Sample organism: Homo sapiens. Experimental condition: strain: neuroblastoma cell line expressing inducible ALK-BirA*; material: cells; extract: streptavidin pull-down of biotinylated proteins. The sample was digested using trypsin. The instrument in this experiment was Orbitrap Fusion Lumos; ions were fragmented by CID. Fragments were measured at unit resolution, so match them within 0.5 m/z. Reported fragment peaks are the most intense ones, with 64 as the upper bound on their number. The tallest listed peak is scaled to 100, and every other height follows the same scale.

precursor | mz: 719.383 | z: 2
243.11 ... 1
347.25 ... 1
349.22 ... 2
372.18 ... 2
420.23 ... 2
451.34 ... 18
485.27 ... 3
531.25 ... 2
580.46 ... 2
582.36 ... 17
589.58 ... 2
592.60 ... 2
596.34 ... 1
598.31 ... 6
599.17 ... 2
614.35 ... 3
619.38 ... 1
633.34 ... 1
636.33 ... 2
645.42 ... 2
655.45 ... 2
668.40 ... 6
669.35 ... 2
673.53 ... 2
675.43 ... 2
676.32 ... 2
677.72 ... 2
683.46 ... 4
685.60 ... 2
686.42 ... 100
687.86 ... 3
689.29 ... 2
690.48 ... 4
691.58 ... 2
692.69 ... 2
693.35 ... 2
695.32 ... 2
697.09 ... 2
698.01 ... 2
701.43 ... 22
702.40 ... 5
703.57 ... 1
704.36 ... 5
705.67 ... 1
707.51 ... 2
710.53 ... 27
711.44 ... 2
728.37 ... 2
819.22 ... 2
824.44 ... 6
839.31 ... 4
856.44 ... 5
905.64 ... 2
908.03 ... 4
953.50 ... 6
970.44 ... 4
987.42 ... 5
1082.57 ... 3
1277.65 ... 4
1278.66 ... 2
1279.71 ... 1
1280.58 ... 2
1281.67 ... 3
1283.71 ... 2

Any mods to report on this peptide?
Yes, the following: a TMTpro tag on K9.

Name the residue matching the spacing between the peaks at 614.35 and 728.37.
The separation is 114.02, consistent with asparagine (N) at residue mass 114.04.

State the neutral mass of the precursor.
(m/z − 1.00728) × 2 = 1436.751 Da.

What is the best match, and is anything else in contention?
1. LELEENQMK[TMTpro] [firm, 99%]

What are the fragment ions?
451.34 is y1, 582.36 is y2, 824.44 is y4, 953.50 is y5, 598.31 is y7^2, 987.42 is b8, 856.44 is b7, 839.31 is b7-17, 970.44 is b8-17, 614.35 is b5, 485.27 is b4, 1082.57 is y6, 693.35 is y3-17, 728.37 is b6

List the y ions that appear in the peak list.
y1, y2, y4, y5, y6 and y7.

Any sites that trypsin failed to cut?
None.

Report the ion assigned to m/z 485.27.
Ion b4 is the peak at m/z 485.27: the first 4 residues (LELE), charge 1+.